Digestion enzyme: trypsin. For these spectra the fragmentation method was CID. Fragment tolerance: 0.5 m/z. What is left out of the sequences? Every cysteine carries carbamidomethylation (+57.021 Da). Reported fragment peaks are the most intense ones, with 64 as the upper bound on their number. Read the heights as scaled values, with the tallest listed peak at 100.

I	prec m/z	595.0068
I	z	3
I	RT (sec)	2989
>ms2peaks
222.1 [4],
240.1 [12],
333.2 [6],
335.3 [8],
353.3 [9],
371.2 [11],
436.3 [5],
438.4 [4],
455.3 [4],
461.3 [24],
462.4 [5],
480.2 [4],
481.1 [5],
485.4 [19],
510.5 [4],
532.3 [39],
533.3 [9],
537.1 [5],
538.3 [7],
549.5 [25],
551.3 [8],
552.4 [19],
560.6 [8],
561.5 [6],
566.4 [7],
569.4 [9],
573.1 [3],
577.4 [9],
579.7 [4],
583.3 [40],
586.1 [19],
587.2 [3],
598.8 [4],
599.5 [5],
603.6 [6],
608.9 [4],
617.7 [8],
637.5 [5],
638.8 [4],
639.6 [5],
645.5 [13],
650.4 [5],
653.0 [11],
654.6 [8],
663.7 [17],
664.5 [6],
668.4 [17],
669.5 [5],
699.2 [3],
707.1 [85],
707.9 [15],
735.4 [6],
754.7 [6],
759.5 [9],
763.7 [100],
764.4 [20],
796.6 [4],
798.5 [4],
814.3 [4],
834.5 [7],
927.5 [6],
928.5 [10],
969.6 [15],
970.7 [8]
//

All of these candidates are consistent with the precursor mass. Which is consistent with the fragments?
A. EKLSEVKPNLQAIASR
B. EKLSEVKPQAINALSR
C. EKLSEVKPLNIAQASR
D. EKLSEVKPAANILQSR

Answer: C, EKLSEVKPLNIAQASR.

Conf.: confident, 99%
Ion assignments: 333.2 y3, 353.3 b3-H2O, 371.2 b3, 461.3 y4, 462.4 y4 M+1, 485.4 y9(2+), 532.3 y5, 533.3 y5 M+1, 549.5 y10(2+), 552.4 y15(3+), 645.5 y6, 653.0 b12-H2O(2+), 654.6 y12-H2O(2+), 663.7 y12(2+), 668.4 b6-H2O, 669.5 b6-H2O M+1, 707.1 y13(2+), 759.5 y7, 763.7 y14(2+), 969.6 y9, 970.7 y9 M+1